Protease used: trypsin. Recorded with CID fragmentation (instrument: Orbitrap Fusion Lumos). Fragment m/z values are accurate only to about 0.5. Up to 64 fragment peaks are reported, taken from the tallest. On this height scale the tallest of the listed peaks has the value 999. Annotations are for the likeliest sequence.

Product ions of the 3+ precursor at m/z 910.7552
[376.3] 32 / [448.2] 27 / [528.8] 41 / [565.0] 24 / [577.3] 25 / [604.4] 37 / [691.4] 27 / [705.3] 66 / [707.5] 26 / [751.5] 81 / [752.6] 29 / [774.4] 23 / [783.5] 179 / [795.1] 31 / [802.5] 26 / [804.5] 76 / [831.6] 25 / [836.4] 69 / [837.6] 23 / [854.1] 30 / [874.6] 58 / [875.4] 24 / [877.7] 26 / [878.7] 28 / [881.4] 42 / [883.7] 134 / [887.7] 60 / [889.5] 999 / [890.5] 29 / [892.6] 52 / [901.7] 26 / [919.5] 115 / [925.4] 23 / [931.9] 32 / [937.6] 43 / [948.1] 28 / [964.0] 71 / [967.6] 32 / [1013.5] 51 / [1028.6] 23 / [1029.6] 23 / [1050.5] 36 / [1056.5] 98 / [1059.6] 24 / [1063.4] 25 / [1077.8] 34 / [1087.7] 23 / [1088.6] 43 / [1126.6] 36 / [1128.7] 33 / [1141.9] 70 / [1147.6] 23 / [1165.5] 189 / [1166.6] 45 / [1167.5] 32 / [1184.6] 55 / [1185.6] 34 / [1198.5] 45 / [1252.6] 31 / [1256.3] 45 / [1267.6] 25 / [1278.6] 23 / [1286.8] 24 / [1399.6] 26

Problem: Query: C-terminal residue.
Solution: Arginine (R)

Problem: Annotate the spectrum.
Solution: 448.2 is y3 +LC[+57.0215]R, 577.3 is y4 +E, 705.3 is y5 +Q, 804.5 is y6 +V, 919.5 is y7 +D, 1056.5 is y8 +H, 1184.6 is y9 +Q, 783.5 is y12^2+ +SFM[+15.9949], 948.1 is y15^2+ +TLD, 707.5 is b4, 836.4 is b5 +E, 937.6 is b6 +T, 1050.5 is b7 +L, 1165.5 is b8 +D, 1252.6 is b9 +S, 1399.6 is b10 +F, 964.0 is b14^2+, 1013.5 is b15^2+ +V, 1278.6 is b19^2+, 1147.6 is b8-18, 837.6 is b5 isotope, 1185.6 is y9 isotope

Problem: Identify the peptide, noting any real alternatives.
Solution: [+229.1629]-SFGWETLDSFM[+15.9949]QHDVQELC[+57.0215]R
Certainty: 99%

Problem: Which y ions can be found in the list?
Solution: y3, y4, y5, y6, y7, y8, y9, y12 and y15.

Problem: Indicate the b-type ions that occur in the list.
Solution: b4, b5, b6, b7, b8, b9, b10, b14, b15 and b19.

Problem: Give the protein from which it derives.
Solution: Ubiquitin carboxyl-terminal hydrolase 7 (USP7, Q93009), residues 282 to 301.